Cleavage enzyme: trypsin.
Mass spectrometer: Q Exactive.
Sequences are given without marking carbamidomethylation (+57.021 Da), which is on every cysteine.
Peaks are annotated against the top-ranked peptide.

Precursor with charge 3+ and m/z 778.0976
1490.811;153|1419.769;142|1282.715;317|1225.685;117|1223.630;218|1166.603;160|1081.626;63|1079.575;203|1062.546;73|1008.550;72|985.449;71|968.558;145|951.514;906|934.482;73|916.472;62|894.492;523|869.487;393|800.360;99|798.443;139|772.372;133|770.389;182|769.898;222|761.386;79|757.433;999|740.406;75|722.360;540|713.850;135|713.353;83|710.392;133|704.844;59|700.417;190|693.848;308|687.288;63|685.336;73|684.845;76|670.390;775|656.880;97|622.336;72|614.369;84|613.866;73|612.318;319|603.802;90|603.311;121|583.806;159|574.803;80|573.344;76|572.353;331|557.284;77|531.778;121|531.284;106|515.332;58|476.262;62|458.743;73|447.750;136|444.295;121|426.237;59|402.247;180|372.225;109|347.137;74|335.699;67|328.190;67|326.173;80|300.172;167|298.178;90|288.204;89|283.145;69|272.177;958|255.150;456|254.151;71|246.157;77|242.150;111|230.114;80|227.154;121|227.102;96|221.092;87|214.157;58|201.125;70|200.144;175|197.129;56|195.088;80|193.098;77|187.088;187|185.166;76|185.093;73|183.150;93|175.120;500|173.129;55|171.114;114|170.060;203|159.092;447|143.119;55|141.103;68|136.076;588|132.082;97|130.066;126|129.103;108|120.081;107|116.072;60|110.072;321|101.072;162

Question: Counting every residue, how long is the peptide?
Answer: 22 residues in total.

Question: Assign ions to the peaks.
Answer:
ion	m/z
imm. Q	101.07
imm. H	110.07
imm. W	159.09
y1	175.12
y2	246.16
a2	272.18
b2	300.17
int PEV	326.17
int EVV	328.19
y6^2	335.70
y8-H2O^2	426.24
y4	444.30
b5-H2O	612.32
y6	670.39
y14^2	710.39
y7	798.44
y8	869.49
y9	968.56
y20-NH3^2	1008.55
y12	1225.69
y13	1282.72
y14	1419.77
y15	1490.81

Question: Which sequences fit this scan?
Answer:
  WIQTTLVAHGGSLVAQPEVVAR: 99%

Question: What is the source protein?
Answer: Small-subunit processome Utp12 domain-containing protein (NCU08421, Q7SBY7), residues 234 to 255.

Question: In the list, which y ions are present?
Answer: y1, y2, y4, y6, y7, y8, y9, y12, y13, y14 and y15.

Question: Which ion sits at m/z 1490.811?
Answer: m/z 1490.811 is identified as y15, representing the last 15 residues (AHGGSLVAQPEVVAR), charge 1+.

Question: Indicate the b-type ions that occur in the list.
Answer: b2.